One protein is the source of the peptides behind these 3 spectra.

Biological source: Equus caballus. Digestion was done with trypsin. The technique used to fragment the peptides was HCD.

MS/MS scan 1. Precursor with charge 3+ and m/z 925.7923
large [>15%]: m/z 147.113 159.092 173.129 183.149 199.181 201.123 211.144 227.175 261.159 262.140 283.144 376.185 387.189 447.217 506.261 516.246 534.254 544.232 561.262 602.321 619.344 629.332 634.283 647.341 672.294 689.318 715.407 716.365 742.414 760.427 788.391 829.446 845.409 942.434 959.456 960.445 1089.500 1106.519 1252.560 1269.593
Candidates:
* ILGTDFILSLGDNFYFNGVQNANDK, near certain, 99%
Matched peaks: 147.113 (y1), 262.140 (y2), 376.185 (y3), 447.217 (y4), 561.262 (y5), 689.318 (y6), 788.391 (y7), 845.409 (y8), 959.456 (y9), 1106.519 (y10), 1269.593 (y11), 227.175 (b2), 647.341 (b6), 760.427 (b7), 544.232 (y5-NH3), 672.294 (y6-NH3), 942.434 (y9-NH3), 1089.500 (y10-NH3), 1252.560 (y11-NH3), 629.332 (b6-H2O), 742.414 (b7-H2O), 199.181 (a2), 619.344 (a6), 173.129 (int LS-CO), 201.123 (int LS), 261.159 (int FI), 387.189 (int LGTD)

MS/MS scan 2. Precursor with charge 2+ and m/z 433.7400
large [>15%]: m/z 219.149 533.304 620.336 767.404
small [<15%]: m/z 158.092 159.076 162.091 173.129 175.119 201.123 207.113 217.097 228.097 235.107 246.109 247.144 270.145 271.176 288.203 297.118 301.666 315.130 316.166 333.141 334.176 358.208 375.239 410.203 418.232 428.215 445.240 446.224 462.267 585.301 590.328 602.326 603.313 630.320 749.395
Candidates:
* VFSASSLR, near certain, 99%
Matched peaks: 175.119 (y1), 288.203 (y2), 375.239 (y3), 462.267 (y4), 533.304 (y5), 620.336 (y6), 767.404 (y7), 247.144 (b2), 334.176 (b3), 158.092 (y1-NH3), 271.176 (y2-NH3), 358.208 (y3-NH3), 445.240 (y4-NH3), 602.326 (y6-H2O), 603.313 (y6-NH3), 301.666 (y6-H2O 2+), 749.395 (y7-H2O), 316.166 (b3-H2O), 219.149 (a2), 159.076 (int SA), 173.129 (int SL-CO), 201.123 (int SL), 207.113 (int FS-CO), 217.097 (int FS-H2O), 228.097 (int SAS-H2O), 235.107 (int FS), 246.109 (int SAS), 333.141 (int SASS)

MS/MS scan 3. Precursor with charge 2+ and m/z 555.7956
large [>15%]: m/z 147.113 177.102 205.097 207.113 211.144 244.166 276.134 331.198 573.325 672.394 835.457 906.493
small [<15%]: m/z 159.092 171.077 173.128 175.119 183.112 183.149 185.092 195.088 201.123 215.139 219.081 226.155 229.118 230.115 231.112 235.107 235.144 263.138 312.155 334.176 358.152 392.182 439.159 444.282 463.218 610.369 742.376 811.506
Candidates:
* GFAYVEISPK, near certain, 99%
Matched peaks: 147.113 (y1), 244.166 (y2), 331.198 (y3), 444.282 (y4), 573.325 (y5), 672.394 (y6), 835.457 (y7), 906.493 (y8), 205.097 (b2), 276.134 (b3), 226.155 (y2-H2O), 177.102 (a2), 173.128 (int IS-CO), 183.112 (int IS-H2O), 185.092 (int SP), 201.123 (int IS), 207.113 (int AY-CO), 229.118 (int VE), 235.107 (int AY), 235.144 (int YV-CO), 263.138 (int YV), 334.176 (int AYV), 392.182 (int YVE), 463.218 (int AYVE)

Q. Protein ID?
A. Tartrate-resistant acid phosphatase type 5 (ACP5, F6WFF6).

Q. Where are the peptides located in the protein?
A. ILGTDFILSLGDNFYFNGVQNANDK (60-84), VFSASSLR (93-100), GFAYVEISPK (291-300).

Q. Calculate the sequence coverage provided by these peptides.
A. 43 out of 335 residues (13%).